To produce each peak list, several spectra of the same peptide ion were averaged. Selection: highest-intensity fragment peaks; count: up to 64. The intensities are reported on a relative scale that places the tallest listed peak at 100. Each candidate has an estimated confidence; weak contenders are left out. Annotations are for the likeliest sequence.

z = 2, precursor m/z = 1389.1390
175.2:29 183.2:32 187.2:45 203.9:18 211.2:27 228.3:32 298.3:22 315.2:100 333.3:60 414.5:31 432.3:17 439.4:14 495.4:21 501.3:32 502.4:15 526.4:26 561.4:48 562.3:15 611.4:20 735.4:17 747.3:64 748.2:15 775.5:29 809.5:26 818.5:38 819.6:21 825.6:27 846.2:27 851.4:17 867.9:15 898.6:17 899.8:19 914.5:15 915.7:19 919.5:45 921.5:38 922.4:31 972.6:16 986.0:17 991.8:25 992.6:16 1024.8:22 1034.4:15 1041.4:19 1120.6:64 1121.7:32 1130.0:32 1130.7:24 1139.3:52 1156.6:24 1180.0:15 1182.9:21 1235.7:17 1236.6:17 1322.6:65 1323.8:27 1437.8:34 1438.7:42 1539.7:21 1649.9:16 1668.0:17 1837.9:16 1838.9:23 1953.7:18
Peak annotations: y1 175.2; b2 187.2; b3-NH3 298.3; b3 315.2; y3 333.3; b4 414.5; y4 432.3; b5 501.3; y5 561.4; y5 iso1 562.3; y7 747.3; y7 iso1 748.2; y8 818.5; y8 iso1 819.6; y16-H2O++ 825.6; y9 919.5; y10 1034.4; y22++ 1139.3; y23++ 1182.9; y12 1236.6; y14 1438.7; y15 1539.7; y18 1838.9; y19 1953.7
Sequence: SVQVSPILDGNQTDSDSN(+0.98)TAGEEVASR
Estimated confidence: high
Cleavages seen: 17 of 26; Stretches of unproven order: S1-V2, P6-L8, G10-Q12, D14-S15, D16-S17, G21-E22, A25-S26

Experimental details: Origin (species): Zea mays. Tandem mass spectra were obtained by HCD. Expect fragment mass errors of up to 0.5 m/z.